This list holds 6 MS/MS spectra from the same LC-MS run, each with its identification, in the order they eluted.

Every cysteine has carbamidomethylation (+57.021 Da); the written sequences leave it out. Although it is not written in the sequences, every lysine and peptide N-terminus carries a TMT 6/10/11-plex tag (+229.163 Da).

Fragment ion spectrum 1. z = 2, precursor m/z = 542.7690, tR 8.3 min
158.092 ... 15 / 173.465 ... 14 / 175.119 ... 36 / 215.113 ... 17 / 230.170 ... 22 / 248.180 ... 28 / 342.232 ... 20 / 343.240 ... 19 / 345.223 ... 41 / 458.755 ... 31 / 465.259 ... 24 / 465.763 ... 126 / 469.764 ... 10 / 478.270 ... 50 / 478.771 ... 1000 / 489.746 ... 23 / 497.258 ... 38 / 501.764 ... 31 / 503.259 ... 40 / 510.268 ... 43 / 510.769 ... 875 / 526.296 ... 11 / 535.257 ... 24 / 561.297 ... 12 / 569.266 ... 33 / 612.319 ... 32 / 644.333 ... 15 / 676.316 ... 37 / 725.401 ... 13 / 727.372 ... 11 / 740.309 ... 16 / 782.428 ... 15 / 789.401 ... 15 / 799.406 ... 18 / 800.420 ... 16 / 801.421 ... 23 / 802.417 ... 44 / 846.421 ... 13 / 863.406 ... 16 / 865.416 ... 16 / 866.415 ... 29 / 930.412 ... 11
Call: M(+15.99)M(+15.99)SELGR
Est. probability: 0.90
Intensity explained: 38%; Cleavages seen: 3 of 6; Taxon: Chaetomium thermophilum; Observed mass: 1083.523 Da
Explained peaks:
175.119,y1
345.223,y3
561.297,y5
740.309,b4
158.092,y1-NH3
215.113,y2-NH3
644.333,y6-CH4SO
676.316,b4-CH4SO
789.401,b5-CH4SO
846.421,b6-CH4SO
510.769,precursor-CH4SO^2
230.170,intact tag

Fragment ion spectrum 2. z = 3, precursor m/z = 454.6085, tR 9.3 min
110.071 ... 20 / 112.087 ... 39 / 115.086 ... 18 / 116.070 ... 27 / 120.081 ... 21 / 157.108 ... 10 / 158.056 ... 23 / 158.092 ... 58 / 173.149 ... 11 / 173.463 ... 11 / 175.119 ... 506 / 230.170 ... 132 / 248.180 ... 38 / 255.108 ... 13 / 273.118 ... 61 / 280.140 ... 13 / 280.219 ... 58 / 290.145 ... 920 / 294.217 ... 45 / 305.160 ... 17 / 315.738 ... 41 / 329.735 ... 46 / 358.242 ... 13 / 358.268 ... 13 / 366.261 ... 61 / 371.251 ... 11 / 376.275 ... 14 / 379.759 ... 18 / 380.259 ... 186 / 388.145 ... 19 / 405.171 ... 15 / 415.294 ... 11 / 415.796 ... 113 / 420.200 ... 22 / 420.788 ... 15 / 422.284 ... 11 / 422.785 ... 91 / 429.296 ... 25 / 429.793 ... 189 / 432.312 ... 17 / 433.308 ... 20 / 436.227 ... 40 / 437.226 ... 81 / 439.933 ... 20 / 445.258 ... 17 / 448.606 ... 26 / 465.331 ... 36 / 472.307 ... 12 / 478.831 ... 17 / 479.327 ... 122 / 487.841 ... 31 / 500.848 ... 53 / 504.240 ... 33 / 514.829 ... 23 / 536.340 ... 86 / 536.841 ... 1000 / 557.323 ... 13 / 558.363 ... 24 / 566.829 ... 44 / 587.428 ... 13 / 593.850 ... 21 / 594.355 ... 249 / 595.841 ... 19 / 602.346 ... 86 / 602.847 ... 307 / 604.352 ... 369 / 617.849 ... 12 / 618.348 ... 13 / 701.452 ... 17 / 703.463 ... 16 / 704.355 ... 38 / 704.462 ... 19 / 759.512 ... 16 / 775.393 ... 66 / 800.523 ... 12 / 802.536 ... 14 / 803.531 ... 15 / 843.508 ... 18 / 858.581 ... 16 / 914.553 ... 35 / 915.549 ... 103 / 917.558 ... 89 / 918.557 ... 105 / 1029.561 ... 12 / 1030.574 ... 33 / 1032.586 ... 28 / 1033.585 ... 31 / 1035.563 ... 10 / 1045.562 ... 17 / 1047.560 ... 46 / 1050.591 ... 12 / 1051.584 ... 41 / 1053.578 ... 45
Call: KATVVDDR
Est. probability: 0.99
Intensity explained: 58%; Cleavages seen: 7 of 7; Taxon: Chaetomium thermophilum; Observed mass: 1360.804 Da
Explained peaks:
175.119,y1
290.145,y2
405.171,y3
504.240,y4
704.355,y6
775.393,y7
587.428,b1
294.217,b1^2
329.735,b2^2
759.512,b3
380.259,b3^2
858.581,b4
429.793,b4^2
479.327,b5^2
536.841,b6^2
594.355,b7^2
157.108,y1-H2O
158.092,y1-NH3
273.118,y2-NH3
388.145,y3-NH3
371.251,b3-H2O^2
420.788,b4-H2O^2
448.606,precursor-H2O^3
112.087,immonium R-NH3
230.170,intact tag

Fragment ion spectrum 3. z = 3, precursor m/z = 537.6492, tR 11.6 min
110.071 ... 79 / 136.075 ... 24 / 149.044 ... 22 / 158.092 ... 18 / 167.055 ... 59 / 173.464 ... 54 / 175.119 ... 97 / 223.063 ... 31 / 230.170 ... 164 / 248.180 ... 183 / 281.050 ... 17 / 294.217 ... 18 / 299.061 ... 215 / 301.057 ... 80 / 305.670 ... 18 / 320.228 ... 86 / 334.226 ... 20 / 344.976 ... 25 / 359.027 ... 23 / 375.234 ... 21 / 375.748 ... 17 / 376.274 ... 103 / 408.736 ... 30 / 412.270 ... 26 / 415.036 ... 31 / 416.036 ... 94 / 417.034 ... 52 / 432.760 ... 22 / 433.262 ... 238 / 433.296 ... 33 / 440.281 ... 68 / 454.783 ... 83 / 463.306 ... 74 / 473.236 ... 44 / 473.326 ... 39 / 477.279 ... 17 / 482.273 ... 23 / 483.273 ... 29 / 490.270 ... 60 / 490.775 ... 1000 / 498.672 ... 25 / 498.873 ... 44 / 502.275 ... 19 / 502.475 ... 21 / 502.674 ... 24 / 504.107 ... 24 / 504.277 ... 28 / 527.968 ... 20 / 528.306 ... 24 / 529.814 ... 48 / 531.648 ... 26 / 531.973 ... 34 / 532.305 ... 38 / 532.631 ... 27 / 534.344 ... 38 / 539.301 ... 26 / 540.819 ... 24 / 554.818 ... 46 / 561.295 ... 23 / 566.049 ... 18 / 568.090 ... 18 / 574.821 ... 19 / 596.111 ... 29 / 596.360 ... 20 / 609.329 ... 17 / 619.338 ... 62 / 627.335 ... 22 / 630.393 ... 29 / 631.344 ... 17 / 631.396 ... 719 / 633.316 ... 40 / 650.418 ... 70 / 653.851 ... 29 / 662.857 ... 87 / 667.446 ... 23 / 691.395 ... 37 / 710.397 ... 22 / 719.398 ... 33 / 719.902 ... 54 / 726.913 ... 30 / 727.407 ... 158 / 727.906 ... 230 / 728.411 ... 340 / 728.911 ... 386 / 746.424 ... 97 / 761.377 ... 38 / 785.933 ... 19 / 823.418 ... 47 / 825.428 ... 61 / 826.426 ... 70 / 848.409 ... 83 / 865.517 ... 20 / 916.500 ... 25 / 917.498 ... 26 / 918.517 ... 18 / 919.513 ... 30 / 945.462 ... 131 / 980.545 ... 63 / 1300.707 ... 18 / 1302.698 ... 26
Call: KYDDPASK
Est. probability: 0.99
Intensity explained: 43%; Cleavages seen: 7 of 7; Taxon: Chaetomium thermophilum; Observed mass: 1609.926 Da
Explained peaks:
376.274,y1
463.306,y2
534.344,y3
631.396,y4
746.424,y5
294.217,b1^2
375.748,b2^2
865.517,b3
433.262,b3^2
980.545,b4
490.775,b4^2
539.301,b5^2
574.821,b6^2
728.411,y5-H2O
609.329,b7-H2O^2
531.648,precursor-H2O^3
531.973,precursor-NH3^3
136.075,immonium Y
230.170,intact tag
532.305,precursor-NH3^3 13C
Likely also present: RAPLPSQEESLR [z=3] - y1 175.119, y3 375.234, y4 504.277, y5 633.316, b4 667.446, y6 761.377, y7 848.409, y8 945.462

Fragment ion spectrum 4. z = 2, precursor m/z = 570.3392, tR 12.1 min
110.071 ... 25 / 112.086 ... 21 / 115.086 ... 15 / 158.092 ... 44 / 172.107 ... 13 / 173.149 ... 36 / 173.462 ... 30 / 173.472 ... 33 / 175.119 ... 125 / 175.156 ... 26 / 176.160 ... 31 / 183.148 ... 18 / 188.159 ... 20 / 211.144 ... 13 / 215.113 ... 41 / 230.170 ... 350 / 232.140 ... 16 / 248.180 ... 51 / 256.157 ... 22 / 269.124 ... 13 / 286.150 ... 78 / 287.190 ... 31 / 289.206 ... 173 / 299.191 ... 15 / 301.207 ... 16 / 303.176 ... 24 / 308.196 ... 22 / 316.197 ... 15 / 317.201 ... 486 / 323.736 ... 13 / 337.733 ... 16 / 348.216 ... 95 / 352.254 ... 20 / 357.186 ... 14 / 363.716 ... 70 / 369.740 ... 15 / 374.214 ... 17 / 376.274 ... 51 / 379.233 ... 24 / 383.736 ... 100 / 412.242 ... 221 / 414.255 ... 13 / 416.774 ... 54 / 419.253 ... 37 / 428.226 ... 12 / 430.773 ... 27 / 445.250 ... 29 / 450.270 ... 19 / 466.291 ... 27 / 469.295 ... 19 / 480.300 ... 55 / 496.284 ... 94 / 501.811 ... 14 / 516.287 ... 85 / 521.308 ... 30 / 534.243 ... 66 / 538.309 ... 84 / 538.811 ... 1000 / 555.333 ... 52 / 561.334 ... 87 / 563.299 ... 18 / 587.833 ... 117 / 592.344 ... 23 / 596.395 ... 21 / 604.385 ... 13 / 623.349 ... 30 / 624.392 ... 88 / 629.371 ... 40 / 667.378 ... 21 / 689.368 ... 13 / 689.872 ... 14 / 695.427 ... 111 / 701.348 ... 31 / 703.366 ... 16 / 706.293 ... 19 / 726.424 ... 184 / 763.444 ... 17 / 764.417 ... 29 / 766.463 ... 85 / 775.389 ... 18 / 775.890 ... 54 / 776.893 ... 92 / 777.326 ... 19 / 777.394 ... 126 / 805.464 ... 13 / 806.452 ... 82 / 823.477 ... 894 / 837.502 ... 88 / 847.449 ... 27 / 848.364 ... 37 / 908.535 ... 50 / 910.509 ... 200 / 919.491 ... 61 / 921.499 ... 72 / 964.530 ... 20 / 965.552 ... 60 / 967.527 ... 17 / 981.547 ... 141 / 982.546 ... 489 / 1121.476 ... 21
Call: SPPIAAAAGR
Est. probability: 0.99
Intensity explained: 48%; Cleavages seen: 9 of 9; Taxon: Chaetomium thermophilum; Observed mass: 1138.664 Da
Explained peaks:
175.119,y1
232.140,y2
303.176,y3
374.214,y4
445.250,y5
516.287,y6
629.371,y7
726.424,y8
363.716,y8^2
823.477,y9
412.242,y9^2
317.201,b1
414.255,b2
624.392,b4
695.427,b5
766.463,b6
837.502,b7
908.535,b8
965.552,b9
158.092,y1-NH3
215.113,y2-NH3
286.150,y3-NH3
357.186,y4-NH3
428.226,y5-NH3
806.452,y9-NH3
289.206,a1
596.395,a4
561.334,precursor-H2O^2
183.148,internal PI-CO
211.144,internal PI
308.196,internal PPI
379.233,internal PPIA
450.270,internal PPIAA
521.308,internal PPIAAA
112.086,immonium R-NH3
230.170,intact tag
Likely also present: KSWAAGDACQR [z=3] - y4 534.243, y6 706.293, y7 777.326, y8 848.364, y10 1121.476

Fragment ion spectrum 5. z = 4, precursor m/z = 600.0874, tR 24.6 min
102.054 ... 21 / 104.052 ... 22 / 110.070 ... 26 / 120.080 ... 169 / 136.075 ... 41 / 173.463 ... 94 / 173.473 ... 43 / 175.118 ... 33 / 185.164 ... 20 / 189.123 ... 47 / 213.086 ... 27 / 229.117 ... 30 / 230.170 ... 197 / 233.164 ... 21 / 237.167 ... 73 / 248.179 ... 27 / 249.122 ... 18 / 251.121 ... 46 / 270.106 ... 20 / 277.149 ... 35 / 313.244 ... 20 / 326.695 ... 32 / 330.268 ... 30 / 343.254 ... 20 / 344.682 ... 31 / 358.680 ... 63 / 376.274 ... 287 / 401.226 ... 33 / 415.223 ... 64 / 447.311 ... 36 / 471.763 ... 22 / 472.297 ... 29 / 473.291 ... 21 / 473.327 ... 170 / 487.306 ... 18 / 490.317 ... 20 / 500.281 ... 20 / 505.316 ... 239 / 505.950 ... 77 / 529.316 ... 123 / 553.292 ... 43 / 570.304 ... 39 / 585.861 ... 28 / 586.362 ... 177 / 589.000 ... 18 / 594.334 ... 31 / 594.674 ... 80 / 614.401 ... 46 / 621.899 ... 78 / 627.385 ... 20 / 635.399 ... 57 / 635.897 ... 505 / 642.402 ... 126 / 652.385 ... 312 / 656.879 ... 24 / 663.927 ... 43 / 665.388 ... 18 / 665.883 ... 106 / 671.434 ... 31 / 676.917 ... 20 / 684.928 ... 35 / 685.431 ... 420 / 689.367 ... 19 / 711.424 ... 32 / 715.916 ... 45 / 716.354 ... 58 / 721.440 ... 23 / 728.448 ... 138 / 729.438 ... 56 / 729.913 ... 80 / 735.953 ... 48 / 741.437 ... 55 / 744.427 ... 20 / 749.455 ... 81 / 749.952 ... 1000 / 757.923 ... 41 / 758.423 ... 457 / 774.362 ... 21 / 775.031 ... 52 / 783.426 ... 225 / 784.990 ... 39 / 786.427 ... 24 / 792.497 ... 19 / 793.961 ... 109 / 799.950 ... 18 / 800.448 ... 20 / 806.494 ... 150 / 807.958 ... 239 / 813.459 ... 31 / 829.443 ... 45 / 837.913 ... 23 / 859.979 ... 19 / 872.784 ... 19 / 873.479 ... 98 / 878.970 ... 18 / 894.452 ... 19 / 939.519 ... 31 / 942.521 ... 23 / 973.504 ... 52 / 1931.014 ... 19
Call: IEGLSEDKQGVMFEK
Est. probability: 0.99
Intensity explained: 37%; Cleavages seen: 13 of 14; Taxon: Chaetomium thermophilum; Observed mass: 2396.320 Da
Explained peaks:
376.274,y1
505.316,y2
652.385,y3
326.695,y3^2
783.426,y4
939.519,y6
343.254,b1
472.297,b2
529.316,b3
642.402,b4
729.438,b5
973.504,b7
665.883,b8^2
729.913,b9^2
758.423,b10^2
807.958,b11^2
873.479,b12^2
487.306,y2-H2O
711.424,b5-H2O
656.879,b8-H2O^2
689.367,internal SEDK
102.054,immonium E
104.052,immonium M
120.080,immonium F
230.170,intact tag

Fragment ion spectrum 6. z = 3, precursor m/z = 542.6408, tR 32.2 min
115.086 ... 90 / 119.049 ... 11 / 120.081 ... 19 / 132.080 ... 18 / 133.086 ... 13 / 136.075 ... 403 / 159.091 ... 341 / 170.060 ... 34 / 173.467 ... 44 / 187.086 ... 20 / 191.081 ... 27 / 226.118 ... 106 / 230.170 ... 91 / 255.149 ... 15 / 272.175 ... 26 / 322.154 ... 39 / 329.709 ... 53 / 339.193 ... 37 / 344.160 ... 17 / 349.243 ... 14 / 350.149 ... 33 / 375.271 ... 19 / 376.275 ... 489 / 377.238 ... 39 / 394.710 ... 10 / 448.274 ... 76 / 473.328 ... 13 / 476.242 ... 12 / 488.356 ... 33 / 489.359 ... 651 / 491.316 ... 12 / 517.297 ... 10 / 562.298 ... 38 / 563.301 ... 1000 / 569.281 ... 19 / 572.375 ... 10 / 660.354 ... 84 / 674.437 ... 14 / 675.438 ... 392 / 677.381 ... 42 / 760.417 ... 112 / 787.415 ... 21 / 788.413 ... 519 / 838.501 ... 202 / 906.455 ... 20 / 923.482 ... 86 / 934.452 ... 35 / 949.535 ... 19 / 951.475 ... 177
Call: FADPQYWLK
Est. probability: 0.99
Intensity explained: 89%; Cleavages seen: 8 of 8; Taxon: Chaetomium thermophilum; Observed mass: 1624.901 Da
Explained peaks:
376.275,y1
489.359,y2
675.438,y3
838.501,y4
377.238,b1
448.274,b2
563.301,b3
660.354,b4
788.413,b5
951.475,b6
329.709,y3-NH3^2
949.535,y5-NH3
934.452,b6-NH3
349.243,a1
760.417,a5
923.482,a6
226.118,internal PQ
322.154,internal YW-CO
350.149,internal YW
120.081,immonium F
136.075,immonium Y
159.091,immonium W
230.170,intact tag

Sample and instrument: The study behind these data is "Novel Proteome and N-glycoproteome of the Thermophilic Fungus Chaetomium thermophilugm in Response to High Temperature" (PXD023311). The sample was taken from Thermochaetoides thermophila. Sample conditions: strain: CGMCC 3.17990; material: mycelium; medium: CCM medium; time: 3 days growth; temperature: 30, 50 and 55 °C mixed in one TMT set; fraction: 18. Peptides were generated by digestion with trypsin. The instrument in this experiment was Q Exactive Plus; ions were fragmented by HCD.